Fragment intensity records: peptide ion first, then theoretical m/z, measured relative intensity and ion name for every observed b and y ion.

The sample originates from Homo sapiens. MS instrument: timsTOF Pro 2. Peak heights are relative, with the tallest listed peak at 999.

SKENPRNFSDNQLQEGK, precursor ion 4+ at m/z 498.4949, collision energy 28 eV
216.134 673 b2
333.177 236 y3
345.177 572 b3
356.690 658 b6(2+)
413.712 512 b7(2+)
461.235 627 y4
574.320 613 y5
583.278 437 y10(2+)
588.276 999 b10(2+)
645.297 512 b11(2+)
702.378 437 y6
709.326 402 b12(2+)
712.374 226 b6
718.350 753 y12(2+)
766.876 407 y13(2+)
816.421 452 y7
826.417 311 b7
973.485 417 b8
1175.544 281 b10
1289.587 371 b11

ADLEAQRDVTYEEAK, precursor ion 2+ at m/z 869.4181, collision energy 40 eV
300.155 881 b3
347.193 890 y3
429.198 999 b4
476.235 772 y4
628.294 596 b6
839.415 604 y7
954.441 965 y8
1099.538 210 b10
1262.601 395 b11
1309.638 361 y11
1391.644 479 b12
1520.686 445 b13
1591.724 504 b14

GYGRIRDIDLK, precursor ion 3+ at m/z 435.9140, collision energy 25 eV
260.197 145 y2
352.204 106 b6(2+)
380.222 192 y6(2+)
409.717 203 b7(2+)
434.215 121 b4
466.259 217 b8(2+)
523.773 999 b9(2+)
580.315 256 b10(2+)
624.857 131 y10(2+)
703.400 89 b6

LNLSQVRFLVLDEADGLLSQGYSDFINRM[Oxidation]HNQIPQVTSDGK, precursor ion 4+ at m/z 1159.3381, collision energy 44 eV
507.241 230 y5
606.309 734 y6
764.430 726 b13(2+)
831.421 629 y8
885.973 356 b16(2+)
942.515 573 b17(2+)
944.505 615 y9
999.057 545 b18(2+)
1071.631 622 b9
1212.074 356 y21(2+)
1216.645 482 b22(2+)
1276.103 363 y22(2+)
1319.619 999 y23(2+)
1376.161 657 y24(2+)
1518.728 510 y27(2+)
1598.890 468 b14

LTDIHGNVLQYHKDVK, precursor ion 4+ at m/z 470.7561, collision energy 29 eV
361.208 811 y3
489.303 315 y4
580.309 421 b5
626.362 661 y5
637.330 398 b6
650.854 849 y11(2+)
719.383 736 y12(2+)
775.926 999 y13(2+)
789.425 556 y6
867.452 68 b15(2+)
917.484 338 y7
1030.568 526 y8
1129.636 428 y9

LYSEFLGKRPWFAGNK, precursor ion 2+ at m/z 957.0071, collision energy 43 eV
318.177 854 y3
536.283 654 y5
819.415 999 y7
975.516 963 y8
1094.599 572 b9
1160.632 345 y10
1636.859 209 y14

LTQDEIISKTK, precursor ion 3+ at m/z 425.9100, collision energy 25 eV
458.225 323 b4
463.287 550 y4
565.309 320 b10(2+)
576.372 999 y5
581.819 689 y10(2+)
587.267 527 b5
689.456 184 y6
700.351 116 b6
818.498 430 y7
933.525 637 y8

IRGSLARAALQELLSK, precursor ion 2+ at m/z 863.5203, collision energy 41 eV
270.192 888 b2
347.229 518 y3
754.468 999 b7
901.535 435 y8
972.572 620 y9
1128.674 435 y10

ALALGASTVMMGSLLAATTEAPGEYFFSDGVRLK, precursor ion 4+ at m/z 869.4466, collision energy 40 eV
256.166 725 b3
416.298 637 y3
426.271 698 b5
497.308 547 b6
572.388 486 y5
584.340 780 b7
685.388 75 b8
709.359 972 y12(2+)
757.886 931 y13(2+)
774.447 534 y7
784.456 650 b9
793.404 719 y14(2+)
857.925 678 y15(2+)
908.449 794 y16(2+)
915.497 287 b10
921.515 609 y8
958.973 924 y17(2+)
994.492 965 y18(2+)
1030.010 938 y19(2+)
1046.537 356 b11
1068.584 349 y9
1086.552 493 y20(2+)
1103.559 486 b12
1143.094 999 y21(2+)
1186.610 554 y22(2+)
1190.591 527 b13
1231.647 561 y10
1280.641 547 y24(2+)
1303.675 513 b14
1489.736 363 y28(2+)
1514.764 410 y13
1553.765 287 y30(2+)
1585.801 383 y14

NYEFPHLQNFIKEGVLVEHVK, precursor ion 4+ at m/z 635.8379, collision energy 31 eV
407.156 570 b3
440.766 529 y8(2+)
505.287 640 y9(2+)
512.283 511 y4
569.335 546 y10(2+)
611.351 558 y5
625.877 946 y11(2+)
702.341 999 b11(2+)
724.435 306 y6
788.336 405 b6
823.504 253 y7
877.004 423 y15(2+)
880.525 194 y8
945.533 141 y16(2+)
965.497 588 b16(2+)
994.060 212 y17(2+)
1009.568 306 y9
1029.479 194 b8
1137.663 370 y10
1148.081 347 b19(2+)

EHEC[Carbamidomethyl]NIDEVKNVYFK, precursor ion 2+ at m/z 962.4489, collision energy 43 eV
267.109 893 b2
294.181 690 y2
457.245 999 y3
556.313 893 y4
670.356 831 y5
783.309 327 b6
897.519 336 y7
898.336 742 b7
1026.562 504 y8
1126.447 248 b9
1467.653 442 b12
1630.717 212 b13

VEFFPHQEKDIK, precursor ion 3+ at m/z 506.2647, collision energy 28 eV
229.118 482 b2
260.197 276 y2
375.224 455 y3
449.243 354 y7(2+)
497.769 999 y8(2+)
507.738 43 b8(2+)
523.255 369 b4
571.304 498 y9(2+)
620.308 97 b5
632.361 334 y5
644.838 556 y10(2+)
709.359 809 y11(2+)
757.367 284 b6
760.420 354 y6
897.479 587 y7
994.532 428 y8
1141.600 474 y9
1142.563 198 b9

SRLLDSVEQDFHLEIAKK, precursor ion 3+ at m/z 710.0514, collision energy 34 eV
275.208 463 y2
419.761 603 y7(2+)
459.329 676 y4
493.295 792 y8(2+)
550.809 195 y9(2+)
572.286 810 b10(2+)
585.336 591 b5
588.372 463 y5
614.838 329 y10(2+)
672.367 280 b6
679.359 999 y11(2+)
701.456 707 y6
714.349 493 b12(2+)
770.891 493 b13(2+)
771.436 700 b7
772.409 542 y13(2+)
835.413 566 b14(2+)
838.515 335 y7
886.465 177 y15(2+)
891.955 347 b15(2+)
900.479 524 b8
927.473 639 b16(2+)
985.583 128 y8
991.521 767 b17(2+)
1143.564 566 b10

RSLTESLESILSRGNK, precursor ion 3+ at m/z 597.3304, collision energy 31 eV
261.156 417 y2
337.701 806 y6(2+)
437.759 632 y8(2+)
458.272 151 b4
458.740 348 b8(2+)
474.278 316 y4
502.256 536 b9(2+)
502.280 999 y9(2+)
558.822 371 y10(2+)
561.310 500 y5
587.315 408 b5
602.338 477 y11(2+)
666.859 651 y12(2+)
674.347 454 b6
674.394 449 y6
773.925 394 y14(2+)
787.431 495 b7
787.478 280 y7
817.441 454 y15(2+)
822.439 678 b15(2+)
874.510 403 y8
916.473 330 b8
1003.505 600 b9
1003.553 229 y9
1116.589 509 b10
1116.637 330 y10
1229.674 170 b11